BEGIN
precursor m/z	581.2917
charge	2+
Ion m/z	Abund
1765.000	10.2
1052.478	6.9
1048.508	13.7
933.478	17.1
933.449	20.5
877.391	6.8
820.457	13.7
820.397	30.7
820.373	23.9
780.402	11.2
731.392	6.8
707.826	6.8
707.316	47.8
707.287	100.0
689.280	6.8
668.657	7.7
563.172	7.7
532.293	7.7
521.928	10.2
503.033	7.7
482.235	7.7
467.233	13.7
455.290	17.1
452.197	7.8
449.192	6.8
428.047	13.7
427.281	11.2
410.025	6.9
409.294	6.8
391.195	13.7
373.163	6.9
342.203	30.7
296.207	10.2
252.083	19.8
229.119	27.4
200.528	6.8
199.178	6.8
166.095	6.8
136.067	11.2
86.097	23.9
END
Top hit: LDLISNDESR
Conf.: 0.99
Competing matches: none
Modified residues: none
Chemical formula: C47H80N14O20
Calculated mass: 1160.5673 Da
Precursor mass error: +1.3 ppm
Share of listed intensity explained: 46%
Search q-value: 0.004
Protein: Lysine--tRNA ligase (lysS, Q8XD57)
Observed mass: 1160.569 Da
Peak assignments: y6 707.287; b3 342.203; b2 229.119; immonium L/I 86.097; y7 820.373; b4 455.290; y8 933.478; y9 1048.508; y3 391.195; y8++ 467.233; y6-H2O 689.280

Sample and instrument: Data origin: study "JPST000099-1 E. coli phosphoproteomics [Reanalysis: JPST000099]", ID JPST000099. Species: Escherichia coli. The sample: extract: phosphopeptide enrichment. Digestion: trypsin. The instrument was TripleTOF 5600.